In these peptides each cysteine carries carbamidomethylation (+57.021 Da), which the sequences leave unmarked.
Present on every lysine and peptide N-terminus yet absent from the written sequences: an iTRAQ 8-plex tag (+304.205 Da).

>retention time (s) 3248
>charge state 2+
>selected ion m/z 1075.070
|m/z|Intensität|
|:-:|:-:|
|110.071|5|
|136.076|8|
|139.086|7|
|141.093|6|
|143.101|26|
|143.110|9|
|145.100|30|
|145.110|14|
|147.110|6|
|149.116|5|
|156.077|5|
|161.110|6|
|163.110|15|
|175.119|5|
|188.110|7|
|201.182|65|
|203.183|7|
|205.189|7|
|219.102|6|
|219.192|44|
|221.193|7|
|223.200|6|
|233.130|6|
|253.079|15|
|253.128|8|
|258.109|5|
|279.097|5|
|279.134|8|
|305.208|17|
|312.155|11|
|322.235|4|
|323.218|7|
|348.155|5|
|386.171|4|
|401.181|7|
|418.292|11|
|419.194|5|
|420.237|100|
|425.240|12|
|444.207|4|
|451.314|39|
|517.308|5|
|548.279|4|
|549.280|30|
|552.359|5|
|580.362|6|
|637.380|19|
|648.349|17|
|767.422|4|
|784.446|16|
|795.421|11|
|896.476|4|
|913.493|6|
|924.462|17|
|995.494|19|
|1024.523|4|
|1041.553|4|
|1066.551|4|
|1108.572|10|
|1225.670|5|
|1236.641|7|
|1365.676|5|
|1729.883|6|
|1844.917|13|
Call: N[Deamidated]EVFEALQEFGEK (99%)
Mods: deamidation on N1
Elemental formula: C83[13C]14H149N21[15N]2O31
Theoretical neutral mass: 2148.1200 Da
Bond coverage: 12 of 12
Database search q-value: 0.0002
Observed mass: 2148.125 Da
Fragment annotation:
  258.109 int(QE)
  348.155 int(FEA)
  420.237 b1+
  451.314 y1+
  549.280 b2+
  580.362 y2+
  637.380 y3+
  648.349 b3+
  767.422 y4-NH3+
  784.446 y4+
  795.421 b4+
  896.476 y5-NH3+
  913.493 y5+
  924.462 b5+
  995.494 b6+
  1024.523 y6-NH3+
  1041.553 y6+
  1066.551 precursor-NH3++
  1108.572 b7+
  1225.670 y8+
  1236.641 b8+
  1365.676 b9+
  1729.883 y12+

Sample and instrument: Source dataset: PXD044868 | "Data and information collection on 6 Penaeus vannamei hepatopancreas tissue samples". Organism of origin: Penaeus vannamei. Experimental condition: material: hepatopancreas; treatment: white spot syndrome virus infection; time: 12 h post infection. Proteins were cut into peptides with trypsin. Tandem mass spectra were obtained on Q Exactive HF.